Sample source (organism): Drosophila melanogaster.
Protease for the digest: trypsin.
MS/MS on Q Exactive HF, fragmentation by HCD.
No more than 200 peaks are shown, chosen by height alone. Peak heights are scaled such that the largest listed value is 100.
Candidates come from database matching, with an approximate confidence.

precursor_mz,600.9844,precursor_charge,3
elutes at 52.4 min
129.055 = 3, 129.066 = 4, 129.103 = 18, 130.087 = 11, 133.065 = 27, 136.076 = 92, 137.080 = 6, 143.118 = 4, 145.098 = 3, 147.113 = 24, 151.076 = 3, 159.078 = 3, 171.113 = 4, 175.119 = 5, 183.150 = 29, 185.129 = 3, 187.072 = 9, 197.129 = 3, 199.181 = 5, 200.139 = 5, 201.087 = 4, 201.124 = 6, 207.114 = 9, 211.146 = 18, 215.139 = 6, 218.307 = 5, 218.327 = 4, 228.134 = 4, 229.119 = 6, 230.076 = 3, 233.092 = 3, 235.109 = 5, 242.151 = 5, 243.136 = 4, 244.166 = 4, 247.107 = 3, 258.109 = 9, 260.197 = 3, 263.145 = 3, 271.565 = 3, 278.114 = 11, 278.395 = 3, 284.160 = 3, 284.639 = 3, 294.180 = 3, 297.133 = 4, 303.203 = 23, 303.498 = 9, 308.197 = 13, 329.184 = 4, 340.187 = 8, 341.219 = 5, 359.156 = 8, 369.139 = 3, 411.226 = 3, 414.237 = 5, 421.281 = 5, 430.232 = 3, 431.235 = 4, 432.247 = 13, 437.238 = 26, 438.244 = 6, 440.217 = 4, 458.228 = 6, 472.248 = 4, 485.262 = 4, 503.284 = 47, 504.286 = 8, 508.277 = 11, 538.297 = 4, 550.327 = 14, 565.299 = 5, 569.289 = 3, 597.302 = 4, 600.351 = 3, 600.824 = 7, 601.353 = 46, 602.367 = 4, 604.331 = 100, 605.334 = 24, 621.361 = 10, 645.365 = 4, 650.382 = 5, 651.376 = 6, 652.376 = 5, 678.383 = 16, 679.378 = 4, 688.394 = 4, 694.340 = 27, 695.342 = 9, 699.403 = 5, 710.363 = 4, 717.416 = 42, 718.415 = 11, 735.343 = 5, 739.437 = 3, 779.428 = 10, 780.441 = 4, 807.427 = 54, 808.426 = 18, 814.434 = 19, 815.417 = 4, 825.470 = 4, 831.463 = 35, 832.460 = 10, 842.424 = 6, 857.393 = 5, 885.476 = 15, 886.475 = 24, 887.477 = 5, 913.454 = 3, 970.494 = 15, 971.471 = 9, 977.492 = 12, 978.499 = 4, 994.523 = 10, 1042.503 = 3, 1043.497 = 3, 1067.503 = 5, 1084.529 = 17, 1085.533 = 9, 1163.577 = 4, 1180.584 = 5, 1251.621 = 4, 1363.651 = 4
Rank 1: LPPLEAGEYNLTAEGVK
Assignment confidence: firm, 98%
Mods: none
Mass error: +0.5 ppm
Explained intensity: 68%
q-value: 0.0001
Neutral mass: 1799.931 Da
Order not shown by the fragments: L1-P2, G15-V16
Peaks accounted for:
- y6, 604.331
- Imm-Y, 136.076
- b8, 807.427
- y5, 503.284
- y7, 717.416
- y8, 831.463
- a2, 183.150
- int. PPLE, 437.238
- y1, 147.113
- y6 isotope, 605.334
- y3, 303.203
- y8-NH3, 814.434
- y1-H2O, 129.103
- b2, 211.146
- b8 isotope, 808.426
- b10, 1084.529
- b7, 678.383
- b9, 970.494
- b5, 550.327
- y4, 432.247
- b3, 308.197
- y9-NH3, 977.492
- int. PPLEA, 508.277
- y1-NH3, 130.087
- y7 isotope, 718.415
- int. YN, 278.114
- b6, 621.361
- a8, 779.428
- y9, 994.523
- y8 isotope, 832.460
- int. GE, 187.072
- b10 isotope, 1085.533
- int. EAG, 258.109
- int. PLE, 340.187
- y5 isotope, 504.286
- int. TAEG, 359.156
- Imm-Y isotope, 137.080
- int. LT, 215.139
- int. PPLE isotope, 438.244
- y11, 1180.584
- int. PPLEAG, 565.299
- b10-NH3, 1067.503
- y4-H2O, 414.237
- int. NL-CO, 200.139
- b4, 421.281
- y7-H2O, 699.403
- y12, 1251.621
- int. NLT, 329.184
- int. NL, 228.134
- int. AG, 129.066
- int. EA, 201.087
- y9-NH3 isotope, 978.499
- y13-NH3, 1363.651
- int. LE, 243.136
- int. LT-H2O, 197.129
- int. GE-CO, 159.078
- int. PLEA, 411.226